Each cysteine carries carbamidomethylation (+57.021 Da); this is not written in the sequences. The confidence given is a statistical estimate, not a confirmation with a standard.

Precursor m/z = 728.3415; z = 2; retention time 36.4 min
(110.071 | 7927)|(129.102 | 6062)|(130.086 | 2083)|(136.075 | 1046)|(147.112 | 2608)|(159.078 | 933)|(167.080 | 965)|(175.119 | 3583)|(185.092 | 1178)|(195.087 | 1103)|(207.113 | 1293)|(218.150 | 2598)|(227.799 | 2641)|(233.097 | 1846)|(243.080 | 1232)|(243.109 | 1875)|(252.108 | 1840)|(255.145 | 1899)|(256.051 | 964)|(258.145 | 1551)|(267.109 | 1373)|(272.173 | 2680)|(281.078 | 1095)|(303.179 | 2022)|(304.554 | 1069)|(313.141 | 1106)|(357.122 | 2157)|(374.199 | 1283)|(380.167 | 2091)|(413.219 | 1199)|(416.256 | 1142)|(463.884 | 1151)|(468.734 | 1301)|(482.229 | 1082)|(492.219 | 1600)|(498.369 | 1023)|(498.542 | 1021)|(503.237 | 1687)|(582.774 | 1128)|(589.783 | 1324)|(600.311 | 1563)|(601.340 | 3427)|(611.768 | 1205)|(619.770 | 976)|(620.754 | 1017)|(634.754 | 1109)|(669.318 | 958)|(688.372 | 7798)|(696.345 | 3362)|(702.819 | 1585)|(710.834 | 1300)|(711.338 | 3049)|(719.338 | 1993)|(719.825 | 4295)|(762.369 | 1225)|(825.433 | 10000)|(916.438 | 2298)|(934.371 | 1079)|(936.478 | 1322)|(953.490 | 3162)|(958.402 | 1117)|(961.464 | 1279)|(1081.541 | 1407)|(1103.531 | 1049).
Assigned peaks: 175.119: y1 +R, 303.179: y2 +Q, 416.256: y3 +I, 601.340: y5 +GQ, 688.372: y6 +S, 825.433: y7 +H, 413.219: y7 2+, 953.490: y8 +Q, 1081.541: y9 +Q, 468.734: y8-NH3 2+, 589.783: y10-NH3 2+, 243.080: b2-H2O, 357.122: b3-H2O, 233.097: a2, 719.338: p-H2O 2+, 719.825: p-NH3 2+, 243.109: internal NQ, 110.071: Imm-H
First choice: EMNQQHSGQIQR 99%
Mods: none
Elemental formula: C57H94N22O21S
Monoisotopic mass: 1454.6685 Da
Precursor error: -0.0 ppm
Protein: DNA excision repair protein ERCC-5 (Ercc5, P35689)
Residues: 253-264
Precursor neutral mass: 1454.668 Da
Residues the ladder does not order: E1-N3, G8-Q9

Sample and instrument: The sample derives from Mus musculus. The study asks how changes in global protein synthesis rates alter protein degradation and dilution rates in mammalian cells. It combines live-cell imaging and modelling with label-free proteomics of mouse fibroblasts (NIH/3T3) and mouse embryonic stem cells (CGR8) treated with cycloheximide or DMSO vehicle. Peptides were generated by digestion with trypsin. Data were collected with HCD fragmentation on Orbitrap Exploris 480.